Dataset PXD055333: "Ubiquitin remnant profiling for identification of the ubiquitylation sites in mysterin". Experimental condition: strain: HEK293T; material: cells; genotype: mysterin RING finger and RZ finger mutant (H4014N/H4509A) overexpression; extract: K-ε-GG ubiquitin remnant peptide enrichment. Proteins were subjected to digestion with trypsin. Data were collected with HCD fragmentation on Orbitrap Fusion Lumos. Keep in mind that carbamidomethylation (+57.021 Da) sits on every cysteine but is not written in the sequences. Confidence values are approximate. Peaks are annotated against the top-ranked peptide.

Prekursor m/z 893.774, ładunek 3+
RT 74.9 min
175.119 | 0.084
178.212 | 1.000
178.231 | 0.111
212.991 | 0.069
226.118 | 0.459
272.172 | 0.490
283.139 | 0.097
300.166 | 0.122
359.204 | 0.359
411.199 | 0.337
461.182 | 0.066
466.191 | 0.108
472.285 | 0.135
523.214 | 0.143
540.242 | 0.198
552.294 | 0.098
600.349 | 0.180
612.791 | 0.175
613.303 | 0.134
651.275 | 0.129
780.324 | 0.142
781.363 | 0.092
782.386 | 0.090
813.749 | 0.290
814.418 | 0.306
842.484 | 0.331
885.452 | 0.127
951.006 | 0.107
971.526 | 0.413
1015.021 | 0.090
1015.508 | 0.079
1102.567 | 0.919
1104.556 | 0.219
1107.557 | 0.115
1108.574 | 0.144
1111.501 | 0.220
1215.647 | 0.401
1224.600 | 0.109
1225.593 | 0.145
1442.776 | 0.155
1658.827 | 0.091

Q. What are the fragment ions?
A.
175.119,y1
272.172,y2
359.204,y3
472.285,y4
600.349,y5
842.484,y6
971.526,y7
1102.567,y8
1215.647,y9
1442.776,y11
1015.021,y16^2
1107.557,y18^2
813.749,y20^3
466.191,b4
523.214,b5
651.275,b6
780.324,b7
885.452,y14-NH3^2
226.118,int(PQ)
283.139,int(PQG)
411.199,int(PQGQ)
540.242,int(PQGQE)

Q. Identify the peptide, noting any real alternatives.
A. (pyro)-QEPQGQEIQSENLIMEK(gg)QLSPR, probability 99%